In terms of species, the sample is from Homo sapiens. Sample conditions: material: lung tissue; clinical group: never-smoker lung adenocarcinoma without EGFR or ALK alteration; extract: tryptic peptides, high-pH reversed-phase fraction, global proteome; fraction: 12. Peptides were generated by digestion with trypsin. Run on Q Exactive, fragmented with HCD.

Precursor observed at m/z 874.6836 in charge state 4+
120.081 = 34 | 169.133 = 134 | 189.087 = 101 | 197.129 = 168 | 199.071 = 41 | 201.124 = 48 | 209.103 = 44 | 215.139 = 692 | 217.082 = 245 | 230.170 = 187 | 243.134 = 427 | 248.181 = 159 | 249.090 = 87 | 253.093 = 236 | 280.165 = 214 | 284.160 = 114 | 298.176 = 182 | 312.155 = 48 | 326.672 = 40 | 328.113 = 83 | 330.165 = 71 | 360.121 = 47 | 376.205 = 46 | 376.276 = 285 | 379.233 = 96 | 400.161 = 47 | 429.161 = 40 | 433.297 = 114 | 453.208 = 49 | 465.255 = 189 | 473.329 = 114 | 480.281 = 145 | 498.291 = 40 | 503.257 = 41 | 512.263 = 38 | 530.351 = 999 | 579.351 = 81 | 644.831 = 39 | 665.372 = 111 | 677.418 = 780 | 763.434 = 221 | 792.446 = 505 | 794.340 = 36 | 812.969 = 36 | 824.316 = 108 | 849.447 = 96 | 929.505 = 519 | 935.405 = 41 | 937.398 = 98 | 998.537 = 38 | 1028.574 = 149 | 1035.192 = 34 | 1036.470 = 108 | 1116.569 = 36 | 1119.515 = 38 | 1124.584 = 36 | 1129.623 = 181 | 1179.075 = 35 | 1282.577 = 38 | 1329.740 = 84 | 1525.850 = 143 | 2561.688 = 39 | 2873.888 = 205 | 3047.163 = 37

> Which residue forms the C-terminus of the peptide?
Lysine, written K.

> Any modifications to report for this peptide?
Yes, the peptide is modified: oxidation on M7 and a TMT 6/10/11-plex tag on K30.

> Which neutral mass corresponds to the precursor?
First m/z − 1.00728, then × 4: 3494.705 Da.

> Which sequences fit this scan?
* LESEETM(ox)VLEAHDAQGDVPVTVTVHDFPGK(tmt) - firm, 99%

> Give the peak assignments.
imm F at 120.08, VP-CO internal at 169.13, ES-CO internal at 189.09, VP internal at 197.13, ES-H2O internal at 199.07, VT internal at 201.12, AH internal at 209.10, a2 at 215.14, ES internal at 217.08, whole tag at 230.17, b2 at 243.13, TM(ox) internal at 249.09, HD internal at 253.09, PVT-H2O internal at 280.17, PVT internal at 298.18, b3-H2O at 312.16, b3 at 330.17, y1 at 376.28, HDF internal at 400.16, y2 at 433.30, TVHD internal at 453.21, y6^2+ at 465.26, PVTVT internal at 498.29, y3 at 530.35, y10^2+ at 665.37, y4 at 677.42, y12^2+ at 763.43, y5 at 792.45, y13^2+ at 812.97, y6 at 929.51, b8 at 935.41, y17^2+ at 998.54, y7 at 1028.57, y19^2+ at 1124.58, y8 at 1129.62, y10 at 1329.74, y12 at 1525.85